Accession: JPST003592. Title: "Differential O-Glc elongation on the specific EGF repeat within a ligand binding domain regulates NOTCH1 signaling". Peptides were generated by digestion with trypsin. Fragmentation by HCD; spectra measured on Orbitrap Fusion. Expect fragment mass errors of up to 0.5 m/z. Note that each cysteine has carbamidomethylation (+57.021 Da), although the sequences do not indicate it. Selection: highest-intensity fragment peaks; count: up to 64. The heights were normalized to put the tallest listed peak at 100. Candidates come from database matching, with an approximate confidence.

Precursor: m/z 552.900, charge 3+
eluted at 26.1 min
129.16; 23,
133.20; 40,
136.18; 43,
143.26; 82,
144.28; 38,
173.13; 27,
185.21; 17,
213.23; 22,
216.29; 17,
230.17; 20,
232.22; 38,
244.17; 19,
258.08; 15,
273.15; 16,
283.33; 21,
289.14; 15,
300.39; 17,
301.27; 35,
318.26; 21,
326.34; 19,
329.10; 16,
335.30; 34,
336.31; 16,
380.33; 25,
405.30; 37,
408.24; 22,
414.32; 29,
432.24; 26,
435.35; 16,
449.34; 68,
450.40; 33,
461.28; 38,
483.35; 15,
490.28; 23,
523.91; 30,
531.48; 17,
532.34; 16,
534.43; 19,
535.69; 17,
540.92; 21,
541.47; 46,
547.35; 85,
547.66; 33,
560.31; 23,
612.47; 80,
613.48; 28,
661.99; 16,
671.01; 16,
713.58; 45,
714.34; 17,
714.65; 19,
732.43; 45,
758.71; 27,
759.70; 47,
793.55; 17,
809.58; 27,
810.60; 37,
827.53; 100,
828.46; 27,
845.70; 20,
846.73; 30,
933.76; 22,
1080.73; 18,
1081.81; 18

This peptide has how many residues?
Residues: 15.

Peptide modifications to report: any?
Nope.

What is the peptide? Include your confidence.
1. NGGACVDGVNTYNCR | confident, 99%

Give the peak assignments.
335.30,y2
449.34,y3
612.47,y4
713.58,y5
827.53,y6
414.32,y6^2+
300.39,b4
661.99,b13^2+
318.26,y2-17
540.92,y9-18^2+
547.35,p-18^3+
136.18,Imm-Y
613.48,y4 isotope
828.46,y6 isotope

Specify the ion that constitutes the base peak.
The ion y6 gives the peak at m/z 827.53; it corresponds to the last 6 residues (NTYNCR), charge 1+.

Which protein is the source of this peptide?
Neurogenic locus notch homolog protein 1 (NOTCH1, P46531, Homo sapiens), residues 268 to 282 (other genes whose proteins hold it: 1).

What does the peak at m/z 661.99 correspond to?
m/z: 661.99 | Ion: b13^2+ | Description: the first 13 residues (NGGACVDGVNTYN), charge 2+

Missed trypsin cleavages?
No, none.